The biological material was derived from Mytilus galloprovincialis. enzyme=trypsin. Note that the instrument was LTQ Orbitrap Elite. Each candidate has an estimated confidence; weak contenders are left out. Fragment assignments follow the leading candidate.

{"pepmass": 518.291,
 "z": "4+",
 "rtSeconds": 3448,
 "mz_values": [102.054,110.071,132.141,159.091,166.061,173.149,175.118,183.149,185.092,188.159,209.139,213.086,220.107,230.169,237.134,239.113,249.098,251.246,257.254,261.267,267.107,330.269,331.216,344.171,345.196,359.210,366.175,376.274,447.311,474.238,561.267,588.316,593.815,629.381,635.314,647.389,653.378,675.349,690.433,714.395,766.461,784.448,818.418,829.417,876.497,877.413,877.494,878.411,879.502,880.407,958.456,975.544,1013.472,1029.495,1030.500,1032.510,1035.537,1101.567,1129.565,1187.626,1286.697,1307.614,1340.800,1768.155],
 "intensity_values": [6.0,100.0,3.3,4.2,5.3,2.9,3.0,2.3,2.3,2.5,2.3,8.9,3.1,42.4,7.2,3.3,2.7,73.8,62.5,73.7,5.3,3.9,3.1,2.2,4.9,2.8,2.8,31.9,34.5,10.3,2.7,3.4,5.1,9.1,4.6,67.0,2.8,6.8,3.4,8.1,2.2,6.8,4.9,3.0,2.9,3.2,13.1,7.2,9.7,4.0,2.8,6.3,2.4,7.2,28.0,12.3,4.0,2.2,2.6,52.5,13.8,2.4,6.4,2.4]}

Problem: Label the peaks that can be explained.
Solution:
110.071	immonium H
647.389	y4
1187.626	b7
230.169	whole tag
447.311	y2
376.274	y1
1286.697	b8
474.238	b2
629.381	y4-H2O
213.086	int PD
237.134	int VH
784.448	y5
975.544	b5
102.054	immonium E
267.107	int HE
239.113	int HE-CO
331.216	a1
366.175	int VHE
359.210	b1
249.098	int HE-H2O
561.267	b3
209.139	int VH-CO
185.092	int PD-CO

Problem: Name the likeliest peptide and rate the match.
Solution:
1. [+229.1629]-EDSGK[+229.1629]PDVHEAAK[+229.1629] 99%